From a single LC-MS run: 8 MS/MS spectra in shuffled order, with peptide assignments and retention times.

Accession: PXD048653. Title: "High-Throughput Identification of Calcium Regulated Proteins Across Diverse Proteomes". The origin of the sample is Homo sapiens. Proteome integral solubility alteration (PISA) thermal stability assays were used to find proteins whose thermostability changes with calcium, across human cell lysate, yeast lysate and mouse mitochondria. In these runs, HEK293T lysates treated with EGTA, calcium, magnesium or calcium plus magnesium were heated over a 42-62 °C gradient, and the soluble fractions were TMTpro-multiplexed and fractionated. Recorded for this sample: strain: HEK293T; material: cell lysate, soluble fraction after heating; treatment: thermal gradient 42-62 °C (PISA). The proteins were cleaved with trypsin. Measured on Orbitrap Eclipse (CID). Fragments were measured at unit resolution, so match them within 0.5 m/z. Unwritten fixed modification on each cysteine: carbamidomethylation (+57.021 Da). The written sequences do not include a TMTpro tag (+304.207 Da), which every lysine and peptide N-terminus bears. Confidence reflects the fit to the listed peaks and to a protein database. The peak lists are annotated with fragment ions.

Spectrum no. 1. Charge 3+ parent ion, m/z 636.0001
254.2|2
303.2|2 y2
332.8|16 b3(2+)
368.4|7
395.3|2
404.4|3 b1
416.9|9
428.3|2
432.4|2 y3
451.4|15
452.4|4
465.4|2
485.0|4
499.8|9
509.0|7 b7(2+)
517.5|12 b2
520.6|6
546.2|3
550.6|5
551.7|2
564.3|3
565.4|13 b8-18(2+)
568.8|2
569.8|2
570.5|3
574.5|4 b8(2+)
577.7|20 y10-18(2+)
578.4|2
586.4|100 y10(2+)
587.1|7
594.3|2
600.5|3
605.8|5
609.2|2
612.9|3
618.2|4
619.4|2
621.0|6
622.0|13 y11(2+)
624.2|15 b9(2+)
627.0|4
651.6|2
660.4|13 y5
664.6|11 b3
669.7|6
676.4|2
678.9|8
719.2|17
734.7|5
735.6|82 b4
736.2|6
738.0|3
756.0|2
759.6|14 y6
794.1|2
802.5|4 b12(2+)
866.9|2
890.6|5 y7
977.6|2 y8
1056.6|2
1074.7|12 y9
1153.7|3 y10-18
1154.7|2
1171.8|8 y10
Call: VLM[+15.9949]APPSMVNNEQR (confidence 99%)
Elution time: 55.8 minutes

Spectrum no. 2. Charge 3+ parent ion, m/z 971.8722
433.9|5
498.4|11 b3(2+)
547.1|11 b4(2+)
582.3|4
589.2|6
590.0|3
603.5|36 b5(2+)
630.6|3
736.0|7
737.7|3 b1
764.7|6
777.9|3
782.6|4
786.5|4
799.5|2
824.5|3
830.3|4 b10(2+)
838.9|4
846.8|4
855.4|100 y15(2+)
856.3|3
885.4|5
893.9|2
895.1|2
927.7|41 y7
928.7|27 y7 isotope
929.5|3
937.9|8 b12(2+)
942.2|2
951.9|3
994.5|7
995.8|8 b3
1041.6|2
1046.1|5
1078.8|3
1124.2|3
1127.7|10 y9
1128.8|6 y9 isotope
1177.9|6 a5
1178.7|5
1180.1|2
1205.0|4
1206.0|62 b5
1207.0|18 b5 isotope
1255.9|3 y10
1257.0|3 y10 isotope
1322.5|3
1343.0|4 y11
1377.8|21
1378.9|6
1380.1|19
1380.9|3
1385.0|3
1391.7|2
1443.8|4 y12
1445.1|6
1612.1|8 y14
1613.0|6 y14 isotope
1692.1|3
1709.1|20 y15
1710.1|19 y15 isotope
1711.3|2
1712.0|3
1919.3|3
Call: KEEPLPPATSQSIPTFYFPR (confidence 99%)
Elution time: 125.0 minutes

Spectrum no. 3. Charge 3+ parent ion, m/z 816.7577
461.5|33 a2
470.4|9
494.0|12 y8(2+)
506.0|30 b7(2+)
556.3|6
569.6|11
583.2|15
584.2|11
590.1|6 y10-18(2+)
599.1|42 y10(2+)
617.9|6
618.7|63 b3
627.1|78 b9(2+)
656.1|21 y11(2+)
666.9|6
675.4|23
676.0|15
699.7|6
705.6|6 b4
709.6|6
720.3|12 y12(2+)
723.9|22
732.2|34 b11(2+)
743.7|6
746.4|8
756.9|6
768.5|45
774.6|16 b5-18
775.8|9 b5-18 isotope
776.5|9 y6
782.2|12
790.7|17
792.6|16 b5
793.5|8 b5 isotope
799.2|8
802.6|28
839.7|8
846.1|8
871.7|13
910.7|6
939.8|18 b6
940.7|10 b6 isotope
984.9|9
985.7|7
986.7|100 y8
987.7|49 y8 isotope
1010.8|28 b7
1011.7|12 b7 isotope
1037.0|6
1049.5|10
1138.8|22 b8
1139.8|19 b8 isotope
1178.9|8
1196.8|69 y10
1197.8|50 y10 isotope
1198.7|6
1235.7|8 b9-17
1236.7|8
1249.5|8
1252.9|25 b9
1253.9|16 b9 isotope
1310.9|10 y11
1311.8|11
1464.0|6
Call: ALESSFAQNPLPLDEELDR (confidence 99%)
Elution time: 136.5 minutes

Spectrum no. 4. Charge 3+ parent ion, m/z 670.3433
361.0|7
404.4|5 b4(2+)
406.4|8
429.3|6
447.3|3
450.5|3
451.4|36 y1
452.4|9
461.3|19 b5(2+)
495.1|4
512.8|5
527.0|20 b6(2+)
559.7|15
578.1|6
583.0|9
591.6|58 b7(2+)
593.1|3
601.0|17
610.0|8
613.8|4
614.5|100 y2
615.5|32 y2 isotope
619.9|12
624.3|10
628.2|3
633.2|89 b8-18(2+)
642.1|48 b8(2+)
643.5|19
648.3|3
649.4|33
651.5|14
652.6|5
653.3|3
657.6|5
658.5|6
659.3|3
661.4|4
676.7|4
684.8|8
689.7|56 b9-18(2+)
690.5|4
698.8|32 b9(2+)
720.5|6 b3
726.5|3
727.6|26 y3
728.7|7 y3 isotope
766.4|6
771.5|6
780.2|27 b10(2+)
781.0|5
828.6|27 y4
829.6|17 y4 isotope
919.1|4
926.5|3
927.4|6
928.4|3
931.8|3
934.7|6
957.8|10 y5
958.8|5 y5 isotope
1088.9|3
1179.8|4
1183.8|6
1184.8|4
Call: M[+15.9949]MHSNMETLYK (confidence 90%); else MM[+15.9949]HSNMETLYK (confidence 10%)
Elution time: 45.4 minutes

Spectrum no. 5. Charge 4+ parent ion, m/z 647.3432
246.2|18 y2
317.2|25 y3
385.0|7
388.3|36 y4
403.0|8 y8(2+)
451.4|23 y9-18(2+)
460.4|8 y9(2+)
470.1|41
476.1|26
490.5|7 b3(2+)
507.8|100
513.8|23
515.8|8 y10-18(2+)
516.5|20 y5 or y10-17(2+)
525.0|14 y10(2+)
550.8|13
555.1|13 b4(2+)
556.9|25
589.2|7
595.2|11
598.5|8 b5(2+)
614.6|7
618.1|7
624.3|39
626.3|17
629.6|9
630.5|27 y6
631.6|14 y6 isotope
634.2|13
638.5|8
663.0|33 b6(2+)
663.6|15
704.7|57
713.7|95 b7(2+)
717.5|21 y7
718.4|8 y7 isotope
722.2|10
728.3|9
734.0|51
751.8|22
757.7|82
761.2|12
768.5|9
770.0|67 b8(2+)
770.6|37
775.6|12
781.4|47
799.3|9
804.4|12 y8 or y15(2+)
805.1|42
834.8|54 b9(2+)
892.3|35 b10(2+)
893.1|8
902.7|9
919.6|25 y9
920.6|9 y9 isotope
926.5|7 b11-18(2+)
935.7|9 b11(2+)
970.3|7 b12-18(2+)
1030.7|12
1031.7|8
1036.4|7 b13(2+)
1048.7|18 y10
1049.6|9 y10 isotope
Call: KIEESETIEDSSNQAAAR (confidence 99%)
Elution time: 36.6 minutes

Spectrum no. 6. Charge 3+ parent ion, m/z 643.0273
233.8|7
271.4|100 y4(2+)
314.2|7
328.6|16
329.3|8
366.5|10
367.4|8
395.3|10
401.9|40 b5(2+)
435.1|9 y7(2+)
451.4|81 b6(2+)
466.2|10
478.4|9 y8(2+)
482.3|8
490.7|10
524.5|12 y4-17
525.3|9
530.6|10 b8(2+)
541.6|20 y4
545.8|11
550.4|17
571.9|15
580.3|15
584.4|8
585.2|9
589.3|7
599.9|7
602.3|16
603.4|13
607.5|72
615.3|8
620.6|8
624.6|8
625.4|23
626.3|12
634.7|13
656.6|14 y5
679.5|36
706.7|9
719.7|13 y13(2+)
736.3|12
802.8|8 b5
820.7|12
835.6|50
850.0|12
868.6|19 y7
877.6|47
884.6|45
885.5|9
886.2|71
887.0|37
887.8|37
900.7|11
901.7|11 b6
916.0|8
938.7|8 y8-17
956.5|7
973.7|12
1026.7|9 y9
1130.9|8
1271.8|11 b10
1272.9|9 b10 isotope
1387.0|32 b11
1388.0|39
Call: GQIQAVASPDDPIRR (confidence 99%)
Elution time: 38.2 minutes

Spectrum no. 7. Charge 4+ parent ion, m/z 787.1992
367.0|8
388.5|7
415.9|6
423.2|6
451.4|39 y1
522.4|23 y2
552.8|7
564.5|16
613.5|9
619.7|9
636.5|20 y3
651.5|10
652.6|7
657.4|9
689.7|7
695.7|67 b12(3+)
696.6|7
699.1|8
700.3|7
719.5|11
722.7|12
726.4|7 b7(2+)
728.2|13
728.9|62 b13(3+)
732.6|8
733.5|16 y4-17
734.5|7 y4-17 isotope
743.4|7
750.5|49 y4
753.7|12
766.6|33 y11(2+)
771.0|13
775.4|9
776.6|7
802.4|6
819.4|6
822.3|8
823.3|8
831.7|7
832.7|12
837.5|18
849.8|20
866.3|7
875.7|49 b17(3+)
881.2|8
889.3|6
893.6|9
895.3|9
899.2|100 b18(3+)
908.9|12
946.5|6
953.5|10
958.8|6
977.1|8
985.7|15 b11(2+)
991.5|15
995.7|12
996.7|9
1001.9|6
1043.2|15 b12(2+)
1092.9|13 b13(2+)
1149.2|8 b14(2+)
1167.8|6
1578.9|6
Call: HLYAKDDYELIDVLVNNAK (confidence 99%)
Elution time: 155.9 minutes

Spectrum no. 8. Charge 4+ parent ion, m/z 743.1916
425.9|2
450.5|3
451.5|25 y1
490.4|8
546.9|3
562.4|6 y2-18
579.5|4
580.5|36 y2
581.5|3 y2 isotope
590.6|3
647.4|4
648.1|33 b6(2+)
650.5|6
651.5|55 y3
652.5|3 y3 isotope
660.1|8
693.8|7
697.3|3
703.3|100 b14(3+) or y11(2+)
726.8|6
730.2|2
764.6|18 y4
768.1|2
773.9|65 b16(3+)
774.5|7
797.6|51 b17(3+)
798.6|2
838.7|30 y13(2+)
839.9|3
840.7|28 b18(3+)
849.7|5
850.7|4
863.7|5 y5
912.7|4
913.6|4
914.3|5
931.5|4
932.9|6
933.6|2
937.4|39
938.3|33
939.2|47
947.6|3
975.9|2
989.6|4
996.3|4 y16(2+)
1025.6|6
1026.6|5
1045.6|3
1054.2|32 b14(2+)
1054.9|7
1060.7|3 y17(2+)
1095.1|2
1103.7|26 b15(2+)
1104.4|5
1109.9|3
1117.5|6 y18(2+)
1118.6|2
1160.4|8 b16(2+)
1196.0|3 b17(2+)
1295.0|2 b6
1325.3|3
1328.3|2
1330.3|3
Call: KLELSDNRVSGGLEVLAEK (confidence 99%)
Elution time: 110.5 minutes